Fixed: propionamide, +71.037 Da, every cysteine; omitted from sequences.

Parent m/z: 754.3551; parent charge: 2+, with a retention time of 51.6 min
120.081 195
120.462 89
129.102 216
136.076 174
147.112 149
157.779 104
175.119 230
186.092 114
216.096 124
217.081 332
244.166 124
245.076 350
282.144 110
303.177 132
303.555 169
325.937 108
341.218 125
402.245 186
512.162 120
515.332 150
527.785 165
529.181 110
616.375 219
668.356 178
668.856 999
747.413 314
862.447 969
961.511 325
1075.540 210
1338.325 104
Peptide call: DESTNVDMTLVQR, probability 0.99
Calculated mass: 1506.6984 Da | Cleavages seen: 10 of 12 | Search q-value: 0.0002 | Protein: Annexin A11 (ANXA11, P27214)
Ion assignments:
120.081 195 n/a
120.462 89 n/a
129.102 216 n/a
136.076 174 n/a
147.112 149 n/a
157.779 104 n/a
175.119 230 y1
186.092 114 n/a
216.096 124 TN internal
217.081 332 a2
244.166 124 n/a
245.076 350 b2
282.144 110 n/a
303.177 132 y2
303.555 169 n/a
325.937 108 n/a
341.218 125 LVQ internal
402.245 186 y3
512.162 120 n/a
515.332 150 y4
527.785 165 n/a
529.181 110 b5-H2O
616.375 219 y5
668.356 178 n/a
668.856 999 n/a
747.413 314 y6
862.447 969 y7
961.511 325 y8
1075.540 210 y9
1338.325 104 n/a

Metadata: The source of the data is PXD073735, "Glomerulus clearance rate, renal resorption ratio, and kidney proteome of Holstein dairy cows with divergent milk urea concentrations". Species of origin: Bos taurus. Sample details: strain: German Holstein; material: kidney cortex and medulla; medium: total mixed ration, 15% crude protein. The digest was prepared with trypsin. MS/MS acquired on Q Exactive HF.